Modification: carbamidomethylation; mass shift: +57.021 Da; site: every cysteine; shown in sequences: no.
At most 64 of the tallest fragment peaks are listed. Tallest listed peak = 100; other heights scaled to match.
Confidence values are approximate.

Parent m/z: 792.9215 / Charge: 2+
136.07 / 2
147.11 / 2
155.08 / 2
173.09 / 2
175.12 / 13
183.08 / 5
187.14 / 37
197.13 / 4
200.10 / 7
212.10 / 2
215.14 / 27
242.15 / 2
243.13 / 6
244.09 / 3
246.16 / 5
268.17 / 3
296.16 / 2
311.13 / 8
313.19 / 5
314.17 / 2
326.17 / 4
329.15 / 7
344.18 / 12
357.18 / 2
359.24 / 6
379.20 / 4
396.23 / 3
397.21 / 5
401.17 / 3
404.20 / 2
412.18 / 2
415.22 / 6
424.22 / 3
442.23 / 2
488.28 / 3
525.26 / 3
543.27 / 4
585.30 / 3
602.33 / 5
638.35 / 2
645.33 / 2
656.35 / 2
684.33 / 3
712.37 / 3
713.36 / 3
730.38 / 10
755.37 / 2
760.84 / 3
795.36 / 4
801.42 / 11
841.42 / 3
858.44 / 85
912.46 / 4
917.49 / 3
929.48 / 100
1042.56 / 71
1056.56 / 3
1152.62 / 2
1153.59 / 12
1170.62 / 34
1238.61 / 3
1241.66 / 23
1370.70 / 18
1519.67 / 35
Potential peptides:
1. TLEAQLAGAQNELAR | firm, 99%
Modifications: none
Chemical formula: C66H113N21O24
Theoretical neutral mass: 1583.8267 Da
Error: +1.1 ppm
Bond coverage: 13 of 14
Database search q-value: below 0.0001
Protein match: Coiled-coil domain-containing protein 40 (g.30339, A0A1B6F188)
Residues: 426-440
Peaks accounted for: 929.48 = y9; 858.44 = y8; 1042.56 = y10; 187.14 = a2; 1170.62 = y11; 215.14 = b2; 1241.66 = y12; 1370.70 = y13; 175.12 = y1; 1153.59 = y11-NH3; 344.18 = b3; 801.42 = y7; 730.38 = y6; 311.13 = internal EAQ-H2O; 200.10 = internal AQ; 329.15 = internal EAQ; 359.24 = y3; 243.13 = internal LE; 415.22 = b4; 602.33 = y5; 397.21 = b4-H2O; 313.19 = internal AQL; 246.16 = y2; 326.17 = b3-H2O; 197.13 = b2-H2O; 543.27 = b5; 912.46 = y9-NH3; 525.26 = b5-H2O; 488.28 = y4; 841.42 = y8-NH3; 244.09 = internal NE; 713.36 = y6-NH3; 585.30 = y5-NH3; 712.37 = y6-H2O; 314.17 = internal LEA; 1152.62 = y11-H2O; 638.35 = b6-H2O; 296.16 = internal LEA-H2O; 442.23 = internal LEAQ; 357.18 = internal NEL; 242.15 = internal QL

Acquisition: Sample details: organism: Cuerna striata; material: spermatostyles (pooled from several males); extract: SDS-PAGE gel slice, in-gel tryptic digest; fraction: gel slice 2. Digest: trypsin. These spectra were measured on Orbitrap Fusion Lumos.